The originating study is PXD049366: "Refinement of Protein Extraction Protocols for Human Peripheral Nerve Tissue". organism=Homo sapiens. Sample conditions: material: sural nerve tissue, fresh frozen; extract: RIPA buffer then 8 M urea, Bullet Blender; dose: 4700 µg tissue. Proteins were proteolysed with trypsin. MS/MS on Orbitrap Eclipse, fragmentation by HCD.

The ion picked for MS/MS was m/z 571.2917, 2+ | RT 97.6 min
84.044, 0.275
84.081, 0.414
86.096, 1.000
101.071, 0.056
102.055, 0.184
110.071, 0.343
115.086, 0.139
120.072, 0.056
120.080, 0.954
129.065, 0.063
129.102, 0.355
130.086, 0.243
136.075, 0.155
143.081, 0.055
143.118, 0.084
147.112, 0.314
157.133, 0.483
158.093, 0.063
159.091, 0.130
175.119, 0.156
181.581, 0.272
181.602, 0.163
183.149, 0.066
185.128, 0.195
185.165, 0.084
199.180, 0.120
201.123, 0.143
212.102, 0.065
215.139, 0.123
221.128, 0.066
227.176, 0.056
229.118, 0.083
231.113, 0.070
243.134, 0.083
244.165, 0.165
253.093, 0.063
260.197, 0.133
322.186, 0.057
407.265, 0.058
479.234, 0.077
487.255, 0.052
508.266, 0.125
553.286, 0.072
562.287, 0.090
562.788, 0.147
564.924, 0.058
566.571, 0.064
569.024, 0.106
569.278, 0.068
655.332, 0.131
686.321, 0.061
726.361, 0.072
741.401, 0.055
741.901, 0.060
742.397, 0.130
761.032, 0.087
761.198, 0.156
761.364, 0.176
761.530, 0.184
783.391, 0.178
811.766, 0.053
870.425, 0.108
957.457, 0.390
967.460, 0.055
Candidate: ALSSGAFWFR (99%)
Formula: C55H76N14O13
Theoretical neutral mass: 1140.5716 Da
Precursor mass error: -2.4 ppm
Intensity explained: 46%
Bonds covered: 8 of 9
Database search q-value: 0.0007
Measured neutral mass: 1140.569 Da
Ions assigned: imm(L/I) at 86.096; internal-GA-CO at 101.071; imm(F) at 120.080; internal-GA at 129.065; a2 at 157.133; y1-NH3 at 158.093; imm(W) at 159.091; y1 at 175.119; b2 at 185.128; internal-LS at 201.123; a3 at 244.165; y2 at 322.186; y8++ at 479.234; b6 at 487.255; y3 at 508.266; p-H2O++ at 562.287; y4 at 655.332; y5 at 726.361; y6 at 783.391; y7 at 870.425; y8 at 957.457; b9 at 967.460